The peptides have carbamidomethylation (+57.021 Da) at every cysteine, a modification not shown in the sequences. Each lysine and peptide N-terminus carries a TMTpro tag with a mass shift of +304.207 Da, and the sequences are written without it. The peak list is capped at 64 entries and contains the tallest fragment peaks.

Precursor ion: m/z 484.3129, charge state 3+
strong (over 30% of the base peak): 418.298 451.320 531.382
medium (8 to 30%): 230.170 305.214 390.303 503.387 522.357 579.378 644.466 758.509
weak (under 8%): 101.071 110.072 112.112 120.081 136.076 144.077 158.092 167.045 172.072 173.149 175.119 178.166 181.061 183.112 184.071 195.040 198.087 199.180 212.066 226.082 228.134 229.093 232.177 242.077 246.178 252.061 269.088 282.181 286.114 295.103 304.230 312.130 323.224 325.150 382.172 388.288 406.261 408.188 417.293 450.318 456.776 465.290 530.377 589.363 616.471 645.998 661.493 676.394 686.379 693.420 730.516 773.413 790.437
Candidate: LLLNNGAK
Chance of being right: 99%
Mods: only the fixed ones | Molecular formula: C53[13C]14H117N13[15N]4O17 | Precursor error: +0.3 ppm | Matched intensity: 77% | Protein: Aldo-keto reductase family 1 member B1 (AKR1B1, P15121) | Protein positions: 5-12 | Observed mass: 1449.917 Da
Ion assignments:
144.077,internal-NG-CO
172.072,internal-NG
228.134,internal-LN
229.093,internal-NN
286.114,internal-NNG
305.214,cleaved tag
390.303,a(1)
418.298,b(1)
451.320,y(1)
503.387,a(2)
522.357,y(2)
531.382,b(2)
579.378,y(3)
616.471,a(3)
644.466,b(3)
676.394,y(4)-NH3
693.420,y(4)
730.516,a(4)
758.509,b(4)
790.437,y(5)-NH3

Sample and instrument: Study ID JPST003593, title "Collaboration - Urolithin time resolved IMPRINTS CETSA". Species sampled: Homo sapiens. Recorded for this sample: strain: HEK293; material: cells; fraction: 2. For digestion, trypsin was used. The instrument in this experiment was Q Exactive; ions were fragmented by HCD.